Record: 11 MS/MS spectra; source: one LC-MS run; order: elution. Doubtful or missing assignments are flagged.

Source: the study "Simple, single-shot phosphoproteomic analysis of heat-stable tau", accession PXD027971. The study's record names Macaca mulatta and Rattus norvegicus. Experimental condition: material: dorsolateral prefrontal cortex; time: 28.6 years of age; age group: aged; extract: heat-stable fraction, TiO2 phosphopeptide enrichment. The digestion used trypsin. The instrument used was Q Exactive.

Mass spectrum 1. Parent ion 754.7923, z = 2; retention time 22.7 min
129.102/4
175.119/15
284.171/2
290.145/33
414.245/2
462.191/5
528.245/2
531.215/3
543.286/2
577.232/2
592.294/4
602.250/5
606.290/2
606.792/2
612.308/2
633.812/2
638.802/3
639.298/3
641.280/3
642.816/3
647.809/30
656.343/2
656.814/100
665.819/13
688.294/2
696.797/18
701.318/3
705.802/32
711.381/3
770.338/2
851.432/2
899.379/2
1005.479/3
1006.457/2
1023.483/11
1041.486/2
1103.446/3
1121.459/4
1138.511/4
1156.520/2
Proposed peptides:
  EKRES(ph)VAS(ph)GDDR, 0.99
Modifications: phosphorylation on S5 and phosphorylation on S8
Annotation: y1+ (175.119), y2+ (290.145), y4+ (462.191), b3+ (414.245), b4+ (543.286), y5-H3PO4+ (531.215), y6-H3PO4+ (602.250), y7-H3PO4+ (701.318), y10-H3PO4++ (577.232), y11-H3PO4++ (641.280), b5-H3PO4+ (612.308), b6-H3PO4+ (711.381), b10-H3PO4+ (1121.459), precursor-H3PO4++ (705.802)

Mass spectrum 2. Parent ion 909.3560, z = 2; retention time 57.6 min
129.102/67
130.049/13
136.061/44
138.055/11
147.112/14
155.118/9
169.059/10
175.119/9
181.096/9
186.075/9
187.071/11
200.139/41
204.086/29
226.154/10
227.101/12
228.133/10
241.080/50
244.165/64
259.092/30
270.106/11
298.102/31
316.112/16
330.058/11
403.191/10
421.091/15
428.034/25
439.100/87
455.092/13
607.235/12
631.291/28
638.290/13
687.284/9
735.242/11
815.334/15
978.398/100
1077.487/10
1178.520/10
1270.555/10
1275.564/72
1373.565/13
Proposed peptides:
  EGEEPTVYS(ph)DEEEPK, 0.99
Modifications: phosphorylation on S9
Annotation: y1+ (147.112), y2+ (244.165), y5+ (631.291), y11++ (687.284), b2+ (187.071), b3+ (316.112), y1-H2O+ (129.102), y2-H2O+ (226.154), y7-H3PO4+ (815.334), y8-H3PO4+ (978.398), y10-H3PO4+ (1178.520), y11-H3PO4+ (1275.564), y11-H3PO4++ (638.290), b2-H2O+ (169.059), b3-H2O+ (298.102), internal EP (227.101), internal EE-H2O (241.080), internal EE (259.092)

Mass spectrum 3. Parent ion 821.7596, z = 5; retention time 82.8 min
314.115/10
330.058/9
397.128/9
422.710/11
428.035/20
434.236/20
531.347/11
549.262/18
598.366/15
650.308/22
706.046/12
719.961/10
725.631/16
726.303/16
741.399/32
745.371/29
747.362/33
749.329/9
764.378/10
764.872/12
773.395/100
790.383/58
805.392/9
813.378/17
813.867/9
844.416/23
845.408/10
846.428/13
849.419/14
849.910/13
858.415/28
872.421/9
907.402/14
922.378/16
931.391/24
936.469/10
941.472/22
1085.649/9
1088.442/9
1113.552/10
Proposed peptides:
  EETGHLM(ox)QAEDTSHHAAPM(ox)SVPEPHAATVS(ph)PPTDGTTR, 0.55
  EETGHLM(ox)QAEDTSHHAAPM(ox)SVPEPHAAT(ph)VSPPTDGTTR, 0.05
The fragments leave the site open.
Annotation for the first candidate: y4+ (434.236), y5+ (549.262), y6+ (650.308), y7+ (747.362), y8+ (844.416), y8++ (422.710), y17++ (907.402), b17++ (931.391), y11-H3PO4+ (1113.552), y15-H3PO4++ (745.371), y17-H3PO4++ (858.415), b17-H2O++ (922.378), b20-NH3++ (1088.442)

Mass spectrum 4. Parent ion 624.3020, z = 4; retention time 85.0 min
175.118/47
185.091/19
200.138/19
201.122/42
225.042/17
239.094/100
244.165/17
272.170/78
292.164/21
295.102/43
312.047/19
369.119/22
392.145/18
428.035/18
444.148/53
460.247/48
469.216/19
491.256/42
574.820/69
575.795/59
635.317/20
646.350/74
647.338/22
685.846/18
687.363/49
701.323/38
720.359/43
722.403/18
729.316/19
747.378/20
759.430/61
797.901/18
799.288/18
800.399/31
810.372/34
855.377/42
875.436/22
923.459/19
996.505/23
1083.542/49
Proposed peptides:
  AKTDHGAEIVYKSPVVS(ph)GDTSPR, 0.75
  AKTDHGAEIVYKSPVVSGDTS(ph)PR, 0.15
The fragments leave the site open.
Annotation for the first candidate: y1+ (175.118), y2+ (272.170), y4+ (460.247), y7+ (799.288), b2+ (200.138), b8+ (810.372), b9+ (923.459), y7-H3PO4+ (701.323), y8-H3PO4+ (800.399), y10-H3PO4+ (996.505), y11-H3PO4+ (1083.542)

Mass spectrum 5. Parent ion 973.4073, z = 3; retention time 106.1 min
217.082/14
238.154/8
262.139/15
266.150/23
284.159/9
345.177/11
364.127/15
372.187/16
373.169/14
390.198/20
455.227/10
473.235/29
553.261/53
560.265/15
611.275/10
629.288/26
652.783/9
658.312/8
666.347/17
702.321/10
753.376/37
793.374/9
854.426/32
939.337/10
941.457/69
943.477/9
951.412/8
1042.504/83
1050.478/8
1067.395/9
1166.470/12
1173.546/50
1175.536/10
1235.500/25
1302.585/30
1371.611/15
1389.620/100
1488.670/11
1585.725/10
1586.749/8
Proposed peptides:
  SEKQSS(ph)PDQVS(ph)PVSEMTSTSLYQDK, 0.98
Modifications: phosphorylation on S6 and phosphorylation on S11
Annotation: y2+ (262.139), y3+ (390.198), y4+ (553.261), y5+ (666.347), y6+ (753.376), y7+ (854.426), y8+ (941.457), y9+ (1042.504), y10+ (1173.546), y11+ (1302.585), y12+ (1389.620), y14++ (793.374), b2+ (217.082), b3+ (345.177), b4+ (473.235), b5+ (560.265), b8+ (939.337), b9+ (1067.395), b10+ (1166.470), y3-H2O+ (372.187), y3-NH3+ (373.169), y12-H2O+ (1371.611), b4-H2O+ (455.227), b6-H3PO4+ (629.288), b11-H3PO4+ (1235.500), internal PVS-H2O (266.150), internal PVS (284.159), internal VS(ph)P (364.127)

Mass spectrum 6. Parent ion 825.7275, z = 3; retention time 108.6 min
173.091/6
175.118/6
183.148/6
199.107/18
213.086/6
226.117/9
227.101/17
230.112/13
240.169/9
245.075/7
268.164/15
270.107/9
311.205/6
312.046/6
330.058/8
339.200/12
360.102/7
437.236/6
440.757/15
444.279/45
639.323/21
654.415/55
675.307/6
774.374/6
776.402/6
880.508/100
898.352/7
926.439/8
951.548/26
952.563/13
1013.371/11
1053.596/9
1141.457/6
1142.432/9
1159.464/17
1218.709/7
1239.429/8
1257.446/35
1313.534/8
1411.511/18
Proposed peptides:
  KGSS(ph)EESLDEDPGLAPEPLPTVK, 0.35
  KGS(ph)SEESLDEDPGLAPEPLPTVK, 0.30
  KGSSEES(ph)LDEDPGLAPEPLPTVK, 0.20
The fragments leave the site open.
Annotation for the first candidate: y4+ (444.279), y6+ (654.415), y8+ (880.508), y8++ (440.757), y9+ (951.548), y12+ (1218.709), b8+ (898.352), b9+ (1013.371), b10+ (1142.432), b11+ (1257.446), b13+ (1411.511), b11-H3PO4+ (1159.464), b11-H2O+ (1239.429), b13-H3PO4+ (1313.534), internal PT (199.107), internal DP (213.086), internal PE (227.101), internal DE (245.075), internal PGL (268.164), internal DPG (270.107), internal PGLA (339.200), internal DED (360.102), internal PEPL (437.236)

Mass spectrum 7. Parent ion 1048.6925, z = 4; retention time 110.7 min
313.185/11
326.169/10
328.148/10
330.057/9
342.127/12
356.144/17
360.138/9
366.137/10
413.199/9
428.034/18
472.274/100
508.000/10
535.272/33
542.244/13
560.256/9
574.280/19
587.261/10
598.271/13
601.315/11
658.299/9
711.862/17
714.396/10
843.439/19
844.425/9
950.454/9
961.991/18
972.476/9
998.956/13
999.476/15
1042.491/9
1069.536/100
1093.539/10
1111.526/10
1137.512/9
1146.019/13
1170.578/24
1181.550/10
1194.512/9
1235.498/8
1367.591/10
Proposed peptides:
  ETEVTKGPAES(ph)PDEGIT(ph)TTEGEGEC(cam)EQTPEELEPVEK, 0.25
  ETEVTKGPAES(ph)PDEGITTT(ph)EGEGEC(cam)EQTPEELEPVEK, 0.25
  ETEVTKGPAES(ph)PDEGITT(ph)TEGEGEC(cam)EQTPEELEPVEK, 0.25
The fragments leave the site open.
Annotation for the first candidate: y4+ (472.274), y5+ (601.315), y6+ (714.396), y7+ (843.439), y8+ (972.476), y9+ (1069.536), y9++ (535.272), y10+ (1170.578), b3+ (360.138), b5+ (560.256), b10+ (1042.491), b3-H2O+ (342.127), b5-H2O+ (542.244), b8-NH3++ (413.199), b11-H3PO4+ (1111.526), internal EPV (326.169), internal TPE (328.148), internal PEE (356.144), internal PEELE (598.271)

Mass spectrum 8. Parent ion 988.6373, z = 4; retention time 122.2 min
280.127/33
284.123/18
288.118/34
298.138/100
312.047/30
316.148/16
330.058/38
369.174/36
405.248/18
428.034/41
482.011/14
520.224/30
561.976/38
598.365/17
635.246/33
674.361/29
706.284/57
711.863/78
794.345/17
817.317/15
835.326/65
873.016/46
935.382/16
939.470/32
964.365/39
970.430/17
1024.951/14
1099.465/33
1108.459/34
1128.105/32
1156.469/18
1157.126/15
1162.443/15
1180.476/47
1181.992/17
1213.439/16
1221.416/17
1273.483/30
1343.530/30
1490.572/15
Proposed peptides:
  ESVASGDDRAEEDMDEAIEKGEAEQS(ph)EEEADEEDK, 0.85
Modifications: phosphorylation on S26
Annotation: y4+ (520.224), y5+ (635.246), y6+ (706.284), y7+ (835.326), y8+ (964.365), b3+ (316.148), y7-H2O+ (817.317), y13-H3PO4+ (1490.572), b3-H2O+ (298.138), b4-H2O+ (369.174), b11-H2O+ (1099.465), b13-H2O+ (1343.530)

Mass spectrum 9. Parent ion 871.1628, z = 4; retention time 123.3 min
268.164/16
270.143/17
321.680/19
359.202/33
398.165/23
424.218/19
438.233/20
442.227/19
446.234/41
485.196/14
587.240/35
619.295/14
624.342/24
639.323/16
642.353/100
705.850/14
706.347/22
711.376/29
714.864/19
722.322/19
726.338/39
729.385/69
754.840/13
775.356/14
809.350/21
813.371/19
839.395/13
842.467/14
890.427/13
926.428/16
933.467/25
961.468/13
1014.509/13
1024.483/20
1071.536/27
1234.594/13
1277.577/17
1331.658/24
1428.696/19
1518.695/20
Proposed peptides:
  SSPGLYTSPGQDSLQPTAVS(ph)PPYGGDISPVSPSR, 0.75
  SSPGLYTSPGQDSLQPT(ph)AVSPPYGGDISPVSPSR, 0.10
The fragments leave the site open.
Annotation for the first candidate: y3+ (359.202), y4+ (446.234), y6+ (642.353), y6++ (321.680), y7+ (729.385), y8+ (842.467), y10+ (1014.509), y11+ (1071.536), y12+ (1234.594), y13+ (1331.658), y14+ (1428.696), y14++ (714.864), b5+ (442.227), b9+ (890.427), b15+ (1518.695), y6-H2O+ (624.342), y7-H2O+ (711.376), y14-H2O++ (705.850), y19-H3PO4++ (933.467), b5-H2O+ (424.218), b8-H2O+ (775.356), internal PGL (268.164), internal PTA (270.143), internal PGQD (398.165), internal PGQDS (485.196), internal PPYGGD (587.240), y14-H2O++ isotope (706.347)

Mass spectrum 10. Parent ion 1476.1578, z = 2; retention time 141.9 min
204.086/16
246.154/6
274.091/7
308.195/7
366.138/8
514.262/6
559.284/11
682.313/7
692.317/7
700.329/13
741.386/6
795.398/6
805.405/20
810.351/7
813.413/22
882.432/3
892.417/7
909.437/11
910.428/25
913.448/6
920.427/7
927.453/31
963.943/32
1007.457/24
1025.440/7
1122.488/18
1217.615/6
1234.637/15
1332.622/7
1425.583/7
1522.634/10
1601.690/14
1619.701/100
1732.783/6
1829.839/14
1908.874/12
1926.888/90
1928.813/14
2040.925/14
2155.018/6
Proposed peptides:
  GELS(ph)PSFLNPPLPPSTDDSDLSTEEAR, 0.85
  GELSPS(ph)FLNPPLPPSTDDSDLSTEEAR, 0.15
The fragments leave the site open.
Modifications: phosphorylation on S4
Annotation for the first candidate: y2+ (246.154), y6+ (692.317), y7+ (805.405), y8+ (920.427), y9+ (1007.457), y13+ (1425.583), y14+ (1522.634), y15+ (1619.701), y15++ (810.351), y16+ (1732.783), y18+ (1926.888), y18++ (963.943), y19+ (2040.925), b9+ (1025.440), b10+ (1122.488), b12+ (1332.622), b17+ (1829.839), y15-H2O+ (1601.690), y18-H2O+ (1908.874), b7-H3PO4+ (700.329), b8-H3PO4+ (813.413), b9-H3PO4+ (927.453), b12-H3PO4+ (1234.637), internal PPL (308.195), internal PSFLN (559.284)

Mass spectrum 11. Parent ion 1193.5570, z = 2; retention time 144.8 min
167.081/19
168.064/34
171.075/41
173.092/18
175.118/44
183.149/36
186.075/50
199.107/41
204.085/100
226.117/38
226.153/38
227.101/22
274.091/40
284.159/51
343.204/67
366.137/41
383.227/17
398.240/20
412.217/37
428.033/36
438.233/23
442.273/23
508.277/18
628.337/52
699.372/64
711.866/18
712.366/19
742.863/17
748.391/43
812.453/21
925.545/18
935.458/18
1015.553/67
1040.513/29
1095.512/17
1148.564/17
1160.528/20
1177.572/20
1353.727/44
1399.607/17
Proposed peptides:
  TALPTS(ph)GS(ph)SAGELELLAGEVPAR, 0.15
  TALPT(ph)SGS(ph)SAGELELLAGEVPAR, 0.15
  TALPTS(ph)GSS(ph)AGELELLAGEVPAR, 0.10
  TALPT(ph)S(ph)GSSAGELELLAGEVPAR, 0.10
The fragments leave the site open.
Annotation for the first candidate: y1+ (175.118), y3+ (343.204), y4+ (442.273), y6+ (628.337), y7+ (699.372), y8+ (812.453), y9+ (925.545), y13+ (1353.727), b2+ (173.092), b4+ (383.227)